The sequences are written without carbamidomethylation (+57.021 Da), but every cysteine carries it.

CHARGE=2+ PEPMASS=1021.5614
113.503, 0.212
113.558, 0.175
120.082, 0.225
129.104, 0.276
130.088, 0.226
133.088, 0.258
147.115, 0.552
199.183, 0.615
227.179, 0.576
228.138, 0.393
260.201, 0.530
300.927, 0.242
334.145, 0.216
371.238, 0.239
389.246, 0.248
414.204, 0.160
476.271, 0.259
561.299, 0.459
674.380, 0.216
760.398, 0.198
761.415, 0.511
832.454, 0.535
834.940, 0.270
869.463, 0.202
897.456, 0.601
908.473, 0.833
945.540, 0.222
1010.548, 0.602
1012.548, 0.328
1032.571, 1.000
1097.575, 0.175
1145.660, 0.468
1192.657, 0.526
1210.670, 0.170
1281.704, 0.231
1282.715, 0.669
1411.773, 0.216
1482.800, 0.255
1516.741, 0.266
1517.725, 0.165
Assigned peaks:
147.115 → y1
260.201 → y2
389.246 → y3
561.299 → y5
674.380 → y6
761.415 → y7
832.454 → y8
945.540 → y9
1032.571 → y10
1145.660 → y11
1282.715 → y12
1411.773 → y13
1482.800 → y14
834.940 → y16++
908.473 → y17++
227.179 → b2
760.398 → b7
897.456 → b8
1010.548 → b9
1097.575 → b10
1210.670 → b11
1281.704 → b12
129.104 → y1-H2O
130.088 → y1-NH3
371.238 → y3-H2O
1192.657 → b11-H2O
199.183 → a2
869.463 → a8
1012.548 → parent-H2O++
334.145 → int FGE
120.082 → immonium F
Proposed sequence: LIFGEAEHISIASLGDEIK (99%)
Mods: none | Calculated monoisotopic mass: 2041.0732 Da | Share of listed intensity explained: 85% | Cleavages seen: 15 of 18 | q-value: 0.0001 | Protein: Aminotransferase (aspB, A0A1D2K806) | Location: 210-228 | Taxon: Brochothrix thermosphacta | Observed mass: 2041.108 Da | Order not shown by the fragments: G4-E5, G15-D16

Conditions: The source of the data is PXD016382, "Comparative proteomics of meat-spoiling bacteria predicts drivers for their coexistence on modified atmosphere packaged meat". The sample: material: bacterial cells; medium: meat simulation medium; time: exponential growth phase. The peptides result from digestion with trypsin. Instrument used: Q Exactive HF-X. Fragmentation used: HCD.